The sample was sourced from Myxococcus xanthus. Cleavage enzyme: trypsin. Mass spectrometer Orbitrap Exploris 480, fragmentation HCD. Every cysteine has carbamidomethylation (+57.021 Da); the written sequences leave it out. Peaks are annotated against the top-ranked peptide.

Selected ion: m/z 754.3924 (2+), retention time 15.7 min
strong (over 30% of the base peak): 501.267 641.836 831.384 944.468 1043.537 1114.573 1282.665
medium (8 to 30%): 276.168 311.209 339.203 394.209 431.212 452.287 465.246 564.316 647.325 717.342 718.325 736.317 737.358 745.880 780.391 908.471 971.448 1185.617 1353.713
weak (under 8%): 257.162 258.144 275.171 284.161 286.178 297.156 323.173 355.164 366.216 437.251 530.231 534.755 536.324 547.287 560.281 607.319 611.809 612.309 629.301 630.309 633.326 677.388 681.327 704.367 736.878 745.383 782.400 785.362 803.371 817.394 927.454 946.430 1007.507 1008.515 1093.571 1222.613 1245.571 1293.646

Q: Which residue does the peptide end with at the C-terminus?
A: K, lysine.

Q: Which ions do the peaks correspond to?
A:
m/z 257.162: y2-H2O
m/z 258.144: y2-NH3
m/z 275.171: y2
m/z 323.173: b4
m/z 339.203: PAAV internal
m/z 355.164: PEQ internal
m/z 366.216: a5
m/z 394.209: b5
m/z 437.251: a6
m/z 452.287: PAAVL internal
m/z 465.246: b6
m/z 501.267: y4
m/z 564.316: b7
m/z 630.309: y5
m/z 633.326: y12-NH3²⁺
m/z 641.836: y12²⁺
m/z 717.342: y6
m/z 745.383: precursor-H2O²⁺
m/z 745.880: precursor-NH3²⁺
m/z 831.384: y7
m/z 944.468: y8
m/z 1007.507: b11
m/z 1008.515: b11 M+1
m/z 1043.537: y9
m/z 1114.573: y10
m/z 1185.617: y11
m/z 1282.665: y12
m/z 1353.713: y13

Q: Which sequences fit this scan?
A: GPAPAAVLNSEPEQK 99%